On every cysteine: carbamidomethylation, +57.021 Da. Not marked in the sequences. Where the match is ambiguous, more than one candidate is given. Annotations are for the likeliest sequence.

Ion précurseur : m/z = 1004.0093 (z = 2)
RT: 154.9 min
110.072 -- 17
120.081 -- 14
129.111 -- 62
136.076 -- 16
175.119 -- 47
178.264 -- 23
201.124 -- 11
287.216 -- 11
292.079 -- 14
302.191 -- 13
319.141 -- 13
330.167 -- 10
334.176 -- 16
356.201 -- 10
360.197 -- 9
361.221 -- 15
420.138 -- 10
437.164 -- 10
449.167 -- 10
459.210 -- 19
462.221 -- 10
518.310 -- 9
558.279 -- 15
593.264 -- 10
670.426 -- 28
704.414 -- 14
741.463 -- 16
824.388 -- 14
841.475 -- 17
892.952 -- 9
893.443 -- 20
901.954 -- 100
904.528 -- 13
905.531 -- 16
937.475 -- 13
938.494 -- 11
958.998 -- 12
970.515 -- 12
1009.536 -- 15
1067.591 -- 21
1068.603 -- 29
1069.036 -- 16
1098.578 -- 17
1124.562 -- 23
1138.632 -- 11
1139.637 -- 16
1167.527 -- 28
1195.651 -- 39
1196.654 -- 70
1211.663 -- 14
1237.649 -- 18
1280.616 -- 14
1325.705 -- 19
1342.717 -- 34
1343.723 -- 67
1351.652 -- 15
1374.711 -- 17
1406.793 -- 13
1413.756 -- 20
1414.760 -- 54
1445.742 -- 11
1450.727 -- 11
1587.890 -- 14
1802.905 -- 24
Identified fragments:
y8	824.388
y9	937.475
b3	330.167
b4	459.210
b5	558.279
b8	841.475
b9-NH3	938.494
imm H	110.072
Interpretation: TDIEVVAINDLGPVETNAH [60%]
Precursor neutral mass: 2006.004 Da

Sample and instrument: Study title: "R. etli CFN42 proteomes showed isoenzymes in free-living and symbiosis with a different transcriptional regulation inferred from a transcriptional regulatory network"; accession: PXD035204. The sample derives from Rhizobium etli CFN 42. Recorded for this sample: strain: CFN42; material: free-living cells; setting: free-living culture; time: 6 h growth; medium: minimal medium with ammonium chloride and succinate. Digestion was done with trypsin. Peptides were fragmented with HCD and the spectra were recorded on LTQ.